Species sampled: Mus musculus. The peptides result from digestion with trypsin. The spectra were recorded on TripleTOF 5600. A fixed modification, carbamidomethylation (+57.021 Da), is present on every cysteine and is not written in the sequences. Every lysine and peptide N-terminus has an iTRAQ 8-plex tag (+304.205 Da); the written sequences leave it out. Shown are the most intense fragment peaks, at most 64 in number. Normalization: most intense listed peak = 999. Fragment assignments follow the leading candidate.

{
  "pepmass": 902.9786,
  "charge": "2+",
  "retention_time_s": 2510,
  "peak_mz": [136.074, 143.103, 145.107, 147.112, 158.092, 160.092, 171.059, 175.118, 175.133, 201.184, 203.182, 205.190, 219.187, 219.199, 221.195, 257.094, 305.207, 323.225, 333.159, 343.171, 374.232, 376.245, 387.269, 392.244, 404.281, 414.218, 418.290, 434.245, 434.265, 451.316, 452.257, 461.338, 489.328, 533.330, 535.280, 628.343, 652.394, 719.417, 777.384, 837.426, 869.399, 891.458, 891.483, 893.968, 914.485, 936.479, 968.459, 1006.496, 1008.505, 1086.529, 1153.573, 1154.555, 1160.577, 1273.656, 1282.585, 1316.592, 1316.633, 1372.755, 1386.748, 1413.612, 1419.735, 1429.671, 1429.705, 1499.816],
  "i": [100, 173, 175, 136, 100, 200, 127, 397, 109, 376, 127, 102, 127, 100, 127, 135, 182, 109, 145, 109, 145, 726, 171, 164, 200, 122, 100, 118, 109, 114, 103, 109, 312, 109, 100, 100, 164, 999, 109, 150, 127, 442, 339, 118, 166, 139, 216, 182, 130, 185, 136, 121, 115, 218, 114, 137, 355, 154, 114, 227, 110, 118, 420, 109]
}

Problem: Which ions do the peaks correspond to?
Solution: 136.074 [imm(Y)], 158.092 [y_1-NH3], 175.118 [y_1], 376.245 [b_1], 387.269 [y_3], 461.338 [a_2], 489.328 [b_2], 652.394 [b_3], 719.417 [y_6], 891.458 [y_8], 893.968 [precursor-H2O(2+)], 914.485 [b_5], 1006.496 [y_9], 1086.529 [b_7], 1153.573 [y_10], 1316.633 [y_11], 1429.705 [y_12]

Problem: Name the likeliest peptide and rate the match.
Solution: AIYFDGDFGQIVR, probability 0.99

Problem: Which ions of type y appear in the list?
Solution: y1, y3, y6, y8, y9, y10, y11 and y12.

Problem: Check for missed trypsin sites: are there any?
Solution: Count: 0.